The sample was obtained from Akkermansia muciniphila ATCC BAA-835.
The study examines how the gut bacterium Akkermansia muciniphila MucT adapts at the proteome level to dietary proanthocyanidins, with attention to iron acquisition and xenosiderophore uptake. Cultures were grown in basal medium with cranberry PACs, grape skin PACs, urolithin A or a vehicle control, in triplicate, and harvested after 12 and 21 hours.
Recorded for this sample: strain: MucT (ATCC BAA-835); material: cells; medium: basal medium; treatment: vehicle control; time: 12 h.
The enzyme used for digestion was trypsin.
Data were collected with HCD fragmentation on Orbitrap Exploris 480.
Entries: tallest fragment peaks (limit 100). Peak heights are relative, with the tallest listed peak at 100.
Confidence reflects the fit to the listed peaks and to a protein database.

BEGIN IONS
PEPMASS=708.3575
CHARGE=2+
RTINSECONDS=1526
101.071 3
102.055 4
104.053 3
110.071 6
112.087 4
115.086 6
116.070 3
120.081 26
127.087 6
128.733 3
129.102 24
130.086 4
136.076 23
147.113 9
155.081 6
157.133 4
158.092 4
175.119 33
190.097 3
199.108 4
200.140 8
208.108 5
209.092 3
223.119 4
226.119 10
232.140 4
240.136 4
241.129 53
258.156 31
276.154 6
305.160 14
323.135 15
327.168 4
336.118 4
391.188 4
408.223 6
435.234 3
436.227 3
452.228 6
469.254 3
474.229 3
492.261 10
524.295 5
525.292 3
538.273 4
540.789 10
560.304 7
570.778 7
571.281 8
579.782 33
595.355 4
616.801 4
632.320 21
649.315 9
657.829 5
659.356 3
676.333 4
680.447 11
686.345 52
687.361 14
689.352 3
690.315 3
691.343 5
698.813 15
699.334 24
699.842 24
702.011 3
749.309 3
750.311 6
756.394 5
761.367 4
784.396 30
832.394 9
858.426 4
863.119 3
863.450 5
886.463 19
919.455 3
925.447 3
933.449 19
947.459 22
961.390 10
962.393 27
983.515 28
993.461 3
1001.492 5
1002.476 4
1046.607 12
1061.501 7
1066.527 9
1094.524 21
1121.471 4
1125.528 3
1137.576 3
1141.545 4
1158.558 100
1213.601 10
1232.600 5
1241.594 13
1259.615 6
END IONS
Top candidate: TRPQTAEYFFR
Confidence: 0.99
Alternatives: n/a
Mods: none | Calculated monoisotopic mass: 1414.6993 Da | Intensity explained: 54% | Backbone bonds with an ion: 10 of 10 | Protein match: Uncharacterized protein (Amuc_1985, B2UNT0) | Protein positions: 200-210 | Taxon: Akkermansia muciniphila | Measured neutral mass: 1414.700 Da
Fragment assignments:
y9	1158.558
b2-NH3	241.129
y1	175.119
y9^2	579.782
b2	258.156
b7	784.396
immonium F	120.081
precursor-NH3^2	699.842
immonium Y	136.076
b8	947.459
b9	1094.524
y4	632.320
y7	933.449
y2-NH3	305.160
b10	1241.594
a10	1213.601
internal PQ	226.119
y6	832.394
a9	1066.527
y10-NH3^2	649.315
y9-H2O^2 iso1	571.281
y8	1061.501
y9-H2O^2	570.778
y3-NH3	452.228
y10^2	657.829
a7	756.394
y9-NH3	1141.545
y1-NH3	158.092
immonium R-NH3	112.087
y5	761.367
immonium E	102.055
internal PQT	327.168
immonium Q	101.071
b8^2	474.229
y3	469.254